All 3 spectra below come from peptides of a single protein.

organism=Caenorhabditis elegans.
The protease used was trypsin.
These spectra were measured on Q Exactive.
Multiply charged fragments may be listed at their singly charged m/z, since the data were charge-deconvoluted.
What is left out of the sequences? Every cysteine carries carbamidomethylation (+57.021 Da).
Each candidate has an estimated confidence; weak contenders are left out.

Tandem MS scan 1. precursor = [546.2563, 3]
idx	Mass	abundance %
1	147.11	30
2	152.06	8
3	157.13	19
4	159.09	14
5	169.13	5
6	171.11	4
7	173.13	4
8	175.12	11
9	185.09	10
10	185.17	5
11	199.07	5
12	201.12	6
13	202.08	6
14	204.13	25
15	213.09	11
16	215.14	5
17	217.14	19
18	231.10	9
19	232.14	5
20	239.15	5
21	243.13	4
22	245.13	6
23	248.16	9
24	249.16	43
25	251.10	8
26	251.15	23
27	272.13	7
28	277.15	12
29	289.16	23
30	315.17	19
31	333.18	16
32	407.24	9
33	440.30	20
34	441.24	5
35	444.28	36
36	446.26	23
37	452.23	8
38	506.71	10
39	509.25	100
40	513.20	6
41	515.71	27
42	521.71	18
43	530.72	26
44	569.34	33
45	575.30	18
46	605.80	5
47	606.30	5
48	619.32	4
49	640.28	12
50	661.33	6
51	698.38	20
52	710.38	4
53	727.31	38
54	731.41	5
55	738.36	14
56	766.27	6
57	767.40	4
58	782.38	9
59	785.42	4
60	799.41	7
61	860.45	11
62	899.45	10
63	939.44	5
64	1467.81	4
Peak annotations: 175.12 y1 +R, 232.14 y2 +G, 289.16 y3 +G, 452.23 y4 +Y, 509.25 y5 +G, 640.28 y6 +M, 727.31 y7 +S, 171.11 b2 +VA, 407.24 b4 +VH, 619.32 b6 +PD, 782.38 b7 +Y, 272.13 y3-NH3, 513.20 int HPDY
Proposed sequence: VAVHPDYQSMGYGGR
Conf.: 99%
Next best: none in contention

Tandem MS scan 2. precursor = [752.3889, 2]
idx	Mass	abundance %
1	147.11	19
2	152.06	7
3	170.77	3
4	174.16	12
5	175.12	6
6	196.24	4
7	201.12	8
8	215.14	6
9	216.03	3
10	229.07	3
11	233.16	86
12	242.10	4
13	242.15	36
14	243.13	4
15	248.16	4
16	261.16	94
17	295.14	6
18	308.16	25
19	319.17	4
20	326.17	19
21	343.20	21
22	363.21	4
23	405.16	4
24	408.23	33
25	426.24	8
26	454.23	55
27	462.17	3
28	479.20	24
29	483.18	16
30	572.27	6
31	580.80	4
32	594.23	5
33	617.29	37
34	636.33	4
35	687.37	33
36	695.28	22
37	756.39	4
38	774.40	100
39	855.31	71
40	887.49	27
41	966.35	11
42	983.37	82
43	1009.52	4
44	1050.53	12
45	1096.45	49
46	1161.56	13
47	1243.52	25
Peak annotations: 147.11 y1 +K, 687.37 y6, 774.40 y7 +S, 887.49 y8 +I, 1050.53 y9 +Y, 326.17 b3 +(pyro)-QTI, 454.23 b4 +Q, 617.29 b5 +Y, 756.39 y7-H2O, 1161.56 y10-NH3, 580.80 y10-H2O++, 308.16 b3-H2O, 426.24 a4, 343.20 int TIQ
Proposed sequence: (pyro)-QTIQYISPTDVQK
Conf.: 99%
Next best: none in contention

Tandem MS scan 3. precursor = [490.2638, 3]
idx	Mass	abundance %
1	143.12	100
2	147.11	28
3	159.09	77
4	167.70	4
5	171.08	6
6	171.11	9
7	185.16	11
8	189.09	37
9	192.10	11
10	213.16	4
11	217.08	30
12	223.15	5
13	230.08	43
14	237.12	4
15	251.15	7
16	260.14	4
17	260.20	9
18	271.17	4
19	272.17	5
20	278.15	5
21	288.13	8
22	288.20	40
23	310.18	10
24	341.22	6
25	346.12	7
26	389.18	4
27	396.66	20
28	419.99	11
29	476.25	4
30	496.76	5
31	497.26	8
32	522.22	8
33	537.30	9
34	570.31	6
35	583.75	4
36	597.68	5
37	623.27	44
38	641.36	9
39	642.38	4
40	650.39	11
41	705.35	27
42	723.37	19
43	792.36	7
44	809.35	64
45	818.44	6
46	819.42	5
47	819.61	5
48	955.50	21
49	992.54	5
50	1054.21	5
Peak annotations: 288.20 y2 +LR, 705.35 y6, 818.44 y7 +L, 955.50 y8 +H, 570.31 y10++ +AI, 217.08 b2 +SE, 271.17 y2-NH3, 189.09 a2
Proposed sequence: SELAIHLSNTDLR
Conf.: 99%
Next best: none in contention

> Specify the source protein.
RNA cytidine acetyltransferase (nath-10, O01757).

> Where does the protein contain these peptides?
QTIQYISPTDVQK (364-376), VAVHPDYQSMGYGGR (622-636), SELAIHLSNTDLR (816-828).

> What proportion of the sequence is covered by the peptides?
That is 41 of 1043 residues, so 4%.